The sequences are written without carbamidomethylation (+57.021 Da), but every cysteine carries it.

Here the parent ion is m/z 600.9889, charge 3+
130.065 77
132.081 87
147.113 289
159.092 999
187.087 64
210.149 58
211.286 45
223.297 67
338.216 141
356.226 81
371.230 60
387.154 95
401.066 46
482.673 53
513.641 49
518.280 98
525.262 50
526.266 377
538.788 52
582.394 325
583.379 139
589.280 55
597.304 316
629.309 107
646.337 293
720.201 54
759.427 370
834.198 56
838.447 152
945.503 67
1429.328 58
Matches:
- QPFLGALEWIQEEIK [0.90]
Formula: C85H129N19O24; Error: -0.5 ppm; Matched intensity: 67%; Cleavages seen: 5 of 14; Stretches of unproven order: Q1-E8, E12-I14
Fragment assignments:
- y1, 147.113
- y4, 518.280
- y5, 646.337
- y6, 759.427
- y7, 945.503
- y3-H2O, 371.230
- y5-NH3, 629.309
- b5-NH3, 526.266
- b6-NH3, 597.304
- b8-H2O, 838.447
- int(QEE), 387.154
- W immonium, 159.092

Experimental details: Organism(s): Nitrososphaera viennensis EN76. Proteins were subjected to digestion with trypsin. Spectra were acquired on Q Exactive Plus. Fragments with a clear isotope pattern were recalculated as singly charged ions.